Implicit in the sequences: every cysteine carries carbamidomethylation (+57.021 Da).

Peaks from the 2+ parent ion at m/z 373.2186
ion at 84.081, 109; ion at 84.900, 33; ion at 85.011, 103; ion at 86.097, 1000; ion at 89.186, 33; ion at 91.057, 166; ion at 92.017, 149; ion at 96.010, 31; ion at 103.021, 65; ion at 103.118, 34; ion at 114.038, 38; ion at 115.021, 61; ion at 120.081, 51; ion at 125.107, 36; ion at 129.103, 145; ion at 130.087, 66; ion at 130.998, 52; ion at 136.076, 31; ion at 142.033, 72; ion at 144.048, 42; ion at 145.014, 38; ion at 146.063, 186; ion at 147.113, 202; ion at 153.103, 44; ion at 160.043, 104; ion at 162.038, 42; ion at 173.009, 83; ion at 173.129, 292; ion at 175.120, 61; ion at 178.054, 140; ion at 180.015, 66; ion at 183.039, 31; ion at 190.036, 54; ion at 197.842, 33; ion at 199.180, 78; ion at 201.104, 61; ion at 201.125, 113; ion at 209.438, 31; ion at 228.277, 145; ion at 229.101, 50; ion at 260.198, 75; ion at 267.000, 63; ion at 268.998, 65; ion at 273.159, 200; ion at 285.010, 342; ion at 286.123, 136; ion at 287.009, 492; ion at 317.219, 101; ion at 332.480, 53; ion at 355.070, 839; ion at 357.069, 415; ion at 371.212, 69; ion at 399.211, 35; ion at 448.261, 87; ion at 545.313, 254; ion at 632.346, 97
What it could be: {"LSPMGLK": "toss-up, 60%", "LSPMGIK": "long shot, 35%"}
Mass alone cannot separate the I and L versions.
Annotation, taking the likeliest candidate:
86.097: L/I immonium
173.129: a2+
545.313: y5+
147.113: y1+
273.159: y5++
129.103: y1-H2O+
286.123: internal-PMG
201.125: b2+
84.081: K-NH3 immonium
317.219: y3+
632.346: y6+
448.261: y4+
260.198: y2+
130.087: y1-NH3+
399.211: internal-PMGL

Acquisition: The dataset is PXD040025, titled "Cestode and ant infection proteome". The sample originates from Temnothorax nylanderi. enzyme=trypsin. Spectra were recorded on Q Exactive HF using HCD fragmentation.